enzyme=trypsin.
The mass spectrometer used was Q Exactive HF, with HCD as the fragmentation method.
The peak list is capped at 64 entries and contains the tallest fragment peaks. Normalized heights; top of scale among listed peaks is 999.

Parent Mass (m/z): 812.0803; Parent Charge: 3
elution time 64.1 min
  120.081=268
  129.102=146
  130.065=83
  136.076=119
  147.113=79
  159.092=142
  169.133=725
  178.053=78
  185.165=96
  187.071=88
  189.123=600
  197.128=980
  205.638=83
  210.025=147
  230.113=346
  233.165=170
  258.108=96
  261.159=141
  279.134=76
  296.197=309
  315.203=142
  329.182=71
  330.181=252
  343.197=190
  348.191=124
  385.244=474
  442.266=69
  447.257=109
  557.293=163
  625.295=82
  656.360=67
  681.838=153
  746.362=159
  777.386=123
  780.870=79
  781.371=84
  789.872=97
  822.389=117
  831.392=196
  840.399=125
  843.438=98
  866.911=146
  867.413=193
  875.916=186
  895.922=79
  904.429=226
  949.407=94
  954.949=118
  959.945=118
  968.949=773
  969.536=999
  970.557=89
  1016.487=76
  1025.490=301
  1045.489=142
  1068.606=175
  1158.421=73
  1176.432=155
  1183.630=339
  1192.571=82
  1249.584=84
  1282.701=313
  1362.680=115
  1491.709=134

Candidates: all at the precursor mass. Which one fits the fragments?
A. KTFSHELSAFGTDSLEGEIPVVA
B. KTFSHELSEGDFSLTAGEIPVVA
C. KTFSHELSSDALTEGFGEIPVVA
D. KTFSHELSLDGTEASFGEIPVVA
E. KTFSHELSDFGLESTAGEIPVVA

E; KTFSHELSDFGLESTAGEIPVVA. Matched b and y ion counts: 7 for A, 9 for B, 7 for C, 7 for D and 17 for E.

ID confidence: secure
Assigned peaks:
- 120.081: imm. F
- 189.123: y2+
- 230.113: int. TAG
- 258.108: int. AGE
- 296.197: int. PVV
- 385.244: y4+
- 625.295: b11++
- 681.838: b12++
- 746.362: b13++
- 780.870: b14-H2O++
- 781.371: b14-H2O++ isotope
- 789.872: b14++
- 831.392: b15-H2O++
- 840.399: b15++
- 843.438: b7+
- 866.911: b16-H2O++
- 867.413: b16-H2O++ isotope
- 875.916: b16++
- 895.922: b17-NH3++
- 904.429: b17++
- 959.945: b18-H2O++
- 968.949: b18++
- 1016.487: b19-H2O++
- 1025.490: b19++
- 1045.489: b9+
- 1192.571: b10+
- 1249.584: b11+
- 1362.680: b12+
- 1491.709: b13+